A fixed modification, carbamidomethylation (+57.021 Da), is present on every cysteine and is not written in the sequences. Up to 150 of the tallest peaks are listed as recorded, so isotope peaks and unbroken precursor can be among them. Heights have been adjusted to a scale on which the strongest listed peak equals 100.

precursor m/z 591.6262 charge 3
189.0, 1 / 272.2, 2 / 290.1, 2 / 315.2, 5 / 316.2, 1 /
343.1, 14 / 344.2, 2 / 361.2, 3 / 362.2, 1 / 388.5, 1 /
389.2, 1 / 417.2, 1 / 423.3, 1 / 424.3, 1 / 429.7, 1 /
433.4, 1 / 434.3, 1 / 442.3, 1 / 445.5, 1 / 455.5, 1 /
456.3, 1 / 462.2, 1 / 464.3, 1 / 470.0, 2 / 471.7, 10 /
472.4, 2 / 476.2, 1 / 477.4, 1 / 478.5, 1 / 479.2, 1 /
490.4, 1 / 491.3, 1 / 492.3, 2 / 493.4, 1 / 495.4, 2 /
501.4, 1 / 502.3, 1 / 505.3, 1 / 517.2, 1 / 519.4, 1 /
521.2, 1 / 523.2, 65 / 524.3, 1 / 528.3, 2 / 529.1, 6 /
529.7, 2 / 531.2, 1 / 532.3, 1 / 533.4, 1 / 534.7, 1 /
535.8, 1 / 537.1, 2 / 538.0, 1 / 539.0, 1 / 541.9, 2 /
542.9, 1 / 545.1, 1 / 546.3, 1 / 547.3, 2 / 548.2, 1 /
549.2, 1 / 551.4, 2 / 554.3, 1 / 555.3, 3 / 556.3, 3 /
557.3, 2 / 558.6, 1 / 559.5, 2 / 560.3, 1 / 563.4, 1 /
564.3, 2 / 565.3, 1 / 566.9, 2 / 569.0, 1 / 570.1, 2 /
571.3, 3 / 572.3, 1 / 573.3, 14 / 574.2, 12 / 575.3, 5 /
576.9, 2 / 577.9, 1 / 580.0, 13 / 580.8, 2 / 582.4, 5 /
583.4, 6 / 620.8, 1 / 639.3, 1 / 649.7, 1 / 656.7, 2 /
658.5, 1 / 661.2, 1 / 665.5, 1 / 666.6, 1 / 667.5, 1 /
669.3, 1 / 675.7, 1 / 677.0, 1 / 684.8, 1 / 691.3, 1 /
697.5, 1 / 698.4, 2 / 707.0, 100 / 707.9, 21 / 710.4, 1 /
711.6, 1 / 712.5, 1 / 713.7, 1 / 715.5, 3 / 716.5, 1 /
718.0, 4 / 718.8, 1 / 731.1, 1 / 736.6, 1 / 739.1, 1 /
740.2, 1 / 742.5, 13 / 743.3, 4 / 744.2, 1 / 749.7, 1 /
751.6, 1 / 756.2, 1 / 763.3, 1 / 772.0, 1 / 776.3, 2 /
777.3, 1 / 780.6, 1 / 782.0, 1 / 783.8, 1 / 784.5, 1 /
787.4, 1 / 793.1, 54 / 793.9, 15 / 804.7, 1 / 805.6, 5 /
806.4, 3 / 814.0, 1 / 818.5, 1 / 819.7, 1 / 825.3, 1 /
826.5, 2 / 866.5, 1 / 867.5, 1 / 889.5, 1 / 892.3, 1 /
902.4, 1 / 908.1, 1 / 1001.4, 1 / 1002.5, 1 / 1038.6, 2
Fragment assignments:
272.2: b3-H2O
343.1: b4-H2O
361.2: b4
362.2: b4 M+1
471.7: y13 3+
523.2: y9 2+
707.0: y13 2+
742.5: y14 2+
776.3: y6
777.3: y6 M+1
793.1: y15 2+
Interpretation: GMTAPQAAGVIHTDFEK
Estimated probability: 99%
PTMs: none
Chemical formula: C77H121N21O25S
Matched intensity: 49%
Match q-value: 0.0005
Protein's organism: Chlamydomonas reinhardtii
Order not shown by the fragments: G1-M2, P5-A8, G9-I11, H12-K17

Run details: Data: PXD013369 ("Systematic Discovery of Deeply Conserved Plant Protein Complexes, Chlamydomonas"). The sample was prepared from Chlamydomonas reinhardtii. The digest was prepared with trypsin. Ions fragmented via CID. Fragment tolerance: 0.5 m/z.